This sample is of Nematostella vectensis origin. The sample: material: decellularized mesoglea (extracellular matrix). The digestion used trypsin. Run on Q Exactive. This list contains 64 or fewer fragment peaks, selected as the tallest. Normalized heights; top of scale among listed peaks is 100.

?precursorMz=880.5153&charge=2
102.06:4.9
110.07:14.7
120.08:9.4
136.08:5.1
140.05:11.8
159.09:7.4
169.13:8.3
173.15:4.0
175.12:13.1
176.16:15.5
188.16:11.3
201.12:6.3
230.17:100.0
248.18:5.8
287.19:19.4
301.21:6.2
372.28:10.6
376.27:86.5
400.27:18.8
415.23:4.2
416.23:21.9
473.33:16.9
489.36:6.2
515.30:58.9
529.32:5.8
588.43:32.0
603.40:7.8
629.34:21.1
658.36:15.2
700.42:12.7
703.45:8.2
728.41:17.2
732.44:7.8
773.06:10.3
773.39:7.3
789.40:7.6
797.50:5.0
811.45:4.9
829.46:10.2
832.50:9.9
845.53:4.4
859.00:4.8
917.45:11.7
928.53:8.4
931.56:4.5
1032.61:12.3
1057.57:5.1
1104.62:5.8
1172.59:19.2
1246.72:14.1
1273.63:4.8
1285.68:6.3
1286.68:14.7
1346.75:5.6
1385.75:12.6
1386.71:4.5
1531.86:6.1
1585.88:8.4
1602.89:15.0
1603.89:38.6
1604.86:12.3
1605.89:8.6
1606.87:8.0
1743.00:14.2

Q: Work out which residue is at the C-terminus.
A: Residue: lysine (K).

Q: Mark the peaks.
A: [(376.27, "y1"), (588.43, "y3"), (703.45, "y4"), (832.50, "y5"), (931.56, "y6"), (1032.61, "y7"), (287.19, "b1"), (400.27, "b2"), (515.30, "b3"), (629.34, "b4"), (728.41, "b5"), (829.46, "b6"), (928.53, "b7"), (1057.57, "b8"), (1172.59, "b9"), (1285.68, "b10"), (811.45, "b6-H2O"), (372.28, "a2"), (700.42, "a5"), (102.06, "imm(E)"), (230.17, "cleaved tag")]

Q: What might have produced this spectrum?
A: [+229.1629]-GLDNVTVEDLVK[+229.1629] (high)

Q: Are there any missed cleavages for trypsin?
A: No, none.